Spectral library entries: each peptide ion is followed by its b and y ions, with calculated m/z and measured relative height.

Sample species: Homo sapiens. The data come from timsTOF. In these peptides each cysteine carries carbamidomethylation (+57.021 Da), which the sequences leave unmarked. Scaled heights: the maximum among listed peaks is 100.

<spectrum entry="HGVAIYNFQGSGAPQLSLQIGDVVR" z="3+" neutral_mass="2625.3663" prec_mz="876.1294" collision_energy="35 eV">
<mass>274.187 365.193 373.256 378.195 393.727 451.730 478.277 488.283 515.759 544.270 545.304 550.327 587.786 614.356 616.296 641.341 651.815 658.388 662.883 698.401 700.341 726.912 755.383 764.371 770.428 786.447 798.939 820.913 862.968 864.429 899.531 902.452 920.971 985.000 986.563 1030.510 1041.542 1070.053 1075.055 1087.532 1099.647 1127.566 1174.564 1177.100 1226.635 1227.706 1231.585 1302.623 1324.758 1395.795 1452.817 1539.849</mass>
<height>27 10 15 31 16 36 39 16 25 73 82 9 18 17 17 20 28 32 100 25 8 16 40 44 14 31 20 29 9 30 16 20 17 13 36 28 23 12 6 19 7 18 11 24 20 11 17 24 20 13 23 11</height>
<ann>"y2+" "b4+" "y3+" "b7++" "y7++" "b8++" "b5+" "y4+" "b9++" "b10++" "y5+" "y10++" "b11++" "y11++" "b12++" "b6+" "b13++" "y6+" "y12++" "y13++" "b14++" "y14++" "b7+" "b15++" "y15++" "y7+" "y16++" "b16++" "y17++" "b17++" "y8+" "b8+" "b18++" "b19++" "y9+" "b9+" "b20++" "b21++" "y20++" "b10+" "y10+" "b22++" "b11+" "b23++" "b24++" "y11+" "b12+" "b13+" "y12+" "y13+" "y14+" "y15+"</ann>
</spectrum>

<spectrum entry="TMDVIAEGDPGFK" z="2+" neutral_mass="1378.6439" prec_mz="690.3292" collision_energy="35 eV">
<mass>348.122 351.203 447.191 448.255 560.275 620.304 631.312 749.346 820.384 933.468 1032.536 1147.563</mass>
<height>83 85 100 89 26 71 38 42 83 81 25 33</height>
<ann>"b3+" "y3+" "b4+" "y4+" "b5+" "y6+" "b6+" "y7+" "y8+" "y9+" "y10+" "y11+"</ann>
</spectrum>

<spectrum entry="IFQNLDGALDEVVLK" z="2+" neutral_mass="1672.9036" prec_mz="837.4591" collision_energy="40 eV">
<mass>260.197 261.160 359.265 389.218 458.334 503.261 587.376 616.345 702.403 731.372 788.394 815.487 859.431 886.524 943.546 972.515 1058.573 1087.542 1171.657 1216.584 1285.700 1315.653 1413.758 1414.721 1560.827</mass>
<height>44 33 27 68 15 69 16 63 37 24 21 55 38 67 31 22 100 14 41 11 39 13 21 19 12</height>
<ann>"y2+" "b2+" "y3+" "b3+" "y4+" "b4+" "y5+" "b5+" "y6+" "b6+" "b7+" "y7+" "b8+" "y8+" "y9+" "b9+" "y10+" "b10+" "y11+" "b11+" "y12+" "b12+" "y13+" "b13+" "y14+"</ann>
</spectrum>

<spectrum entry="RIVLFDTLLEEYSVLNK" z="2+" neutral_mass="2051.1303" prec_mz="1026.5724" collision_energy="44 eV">
<mass>374.240 473.308 629.413 723.404 744.440 845.488 852.446 958.572 1071.656 1200.699 1308.705 1329.741</mass>
<height>47 100 52 30 54 50 39 32 25 23 68 51</height>
<ann>"y3+" "y4+" "b5+" "y6+" "b6+" "b7+" "y7+" "b8+" "b9+" "b10+" "y11+" "b11+"</ann>
</spectrum>

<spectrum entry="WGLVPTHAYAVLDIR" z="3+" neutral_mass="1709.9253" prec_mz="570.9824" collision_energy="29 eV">
<mass>288.203 343.713 357.192 403.230 456.261 516.314 529.293 579.817 615.382 628.343 654.361 677.878 686.420 712.372 734.420 762.930 849.483 862.457 920.520 1255.679 1308.710</mass>
<height>33 100 16 32 48 43 32 32 34 61 28 31 15 17 53 29 28 17 11 17 7</height>
<ann>"y2+" "y6++" "b3+" "y3+" "b4+" "y4+" "y9++" "y10++" "y5+" "y11++" "b6+" "y12++" "y6+" "b13++" "y13++" "y14++" "y7+" "b8+" "y8+" "y11+" "b12+"</ann>
</spectrum>

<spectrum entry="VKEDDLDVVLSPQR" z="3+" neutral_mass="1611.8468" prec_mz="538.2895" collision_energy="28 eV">
<mass>300.677 400.230 487.262 571.314 587.267 600.346 607.319 693.349 699.415 700.351 757.396 815.378 914.447 1013.515</mass>
<height>69 77 45 28 32 61 100 43 51 61 25 76 37 63</height>
<ann>"y5++" "y3+" "y4+" "y10++" "b5+" "y5+" "b11++" "y12++" "y6+" "b6+" "y13++" "b7+" "b8+" "b9+"</ann>
</spectrum>

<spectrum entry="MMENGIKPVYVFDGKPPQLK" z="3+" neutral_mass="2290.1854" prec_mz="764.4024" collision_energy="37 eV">
<mass>263.088 384.242 388.255 392.131 441.756 485.308 515.290 564.824 582.283 582.361 631.817 646.356 676.279 705.351 710.456 744.417 762.865 767.477 804.374 808.464 855.423 865.006 882.504 893.517 901.427 950.538 1000.495 1015.060 1029.573 1073.047 1080.580 1128.641 1163.559 1262.627 1291.704 1390.773 1487.826 1524.723 1581.744</mass>
<height>25 32 38 19 31 15 40 34 16 100 19 31 19 37 14 82 41 26 31 40 23 30 71 24 25 23 14 22 58 23 33 15 15 24 9 10 9 18 12</height>
<ann>"b2+" "y7++" "y3+" "b3+" "y8++" "y4+" "y9++" "y10++" "b10++" "y5+" "b11++" "y11++" "b6+" "b12++" "y6+" "y13++" "b13++" "y7+" "b7+" "y14++" "b15++" "y15++" "y8+" "y16++" "b8+" "y17++" "b9+" "y18++" "y9+" "b19++" "y19++" "y10+" "b10+" "b11+" "y11+" "y12+" "y13+" "b13+" "b14+"</ann>
</spectrum>

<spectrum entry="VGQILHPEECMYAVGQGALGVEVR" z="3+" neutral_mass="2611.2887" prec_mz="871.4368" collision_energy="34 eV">
<mass>403.230 578.328 647.800 672.404 725.380 729.331 743.441 745.436 764.850 800.462 814.384 842.895 934.438 985.543 1027.495 1051.493 1163.551</mass>
<height>66 40 34 22 29 100 28 52 37 36 68 32 44 33 99 21 29</height>
<ann>"y3+" "y12++" "b11++" "y6+" "y14++" "b12++" "y7+" "b7+" "b13++" "y8+" "b14++" "b15++" "y17++" "y10+" "b19++" "y19++" "b10+"</ann>
</spectrum>

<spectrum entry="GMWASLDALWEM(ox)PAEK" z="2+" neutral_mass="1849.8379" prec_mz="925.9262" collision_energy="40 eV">
<mass>276.155 347.193 375.149 444.245 446.186 533.218 591.281 646.302 720.323 761.329 832.366 906.403 945.450 1019.487 1090.524 1131.529 1205.551 1260.572 1318.635 1405.667 1407.607 1476.704</mass>
<height>60 45 100 46 39 45 28 32 48 54 51 77 47 26 20 28 29 22 21 56 46 36</height>
<ann>"y2+" "y3+" "b3+" "y4+" "b4+" "b5+" "y5+" "b6+" "y6+" "b7+" "b8+" "y7+" "b9+" "y8+" "y9+" "b10+" "y10+" "b11+" "y11+" "y12+" "b12+" "y13+"</ann>
</spectrum>

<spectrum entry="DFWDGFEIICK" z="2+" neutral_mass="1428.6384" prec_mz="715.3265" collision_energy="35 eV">
<mass>263.103 307.143 420.228 449.182 533.312 564.209 621.230 662.354 768.299 809.423 866.444 897.341 981.471 1010.425 1123.510 1167.550</mass>
<height>46 52 61 35 59 100 22 42 42 50 44 34 95 12 34 48</height>
<ann>"b2+" "y2+" "y3+" "b3+" "y4+" "b4+" "b5+" "y5+" "b6+" "y6+" "y7+" "b7+" "y8+" "b8+" "b9+" "y9+"</ann>
</spectrum>

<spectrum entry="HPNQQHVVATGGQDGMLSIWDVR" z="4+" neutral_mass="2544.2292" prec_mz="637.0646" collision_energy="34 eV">
<mass>274.187 349.162 371.673 388.208 389.214 421.207 470.741 477.220 506.260 556.783 575.294 585.294 605.279 613.805 677.834 688.378 735.348 742.338 763.858 775.410 803.388 829.379 841.406 888.494 940.475 1011.512 1019.534 1076.556 1112.560 1191.583 1226.603 1354.661 1526.709 1534.732</mass>
<height>100 31 27 15 19 31 15 23 26 29 51 19 38 47 9 58 20 15 14 50 14 21 15 15 18 7 21 7 15 11 11 12 7 7</height>
<ann>"y2+" "b3+" "b6++" "y6++" "y3+" "b7++" "b8++" "b4+" "b9++" "b10++" "y4+" "b11++" "b5+" "b12++" "b13++" "y5+" "b14++" "b6+" "b15++" "y6+" "y15++" "b16++" "b7+" "y7+" "b8+" "b9+" "y8+" "y9+" "b10+" "y10+" "b12+" "b13+" "b15+" "y14+"</ann>
</spectrum>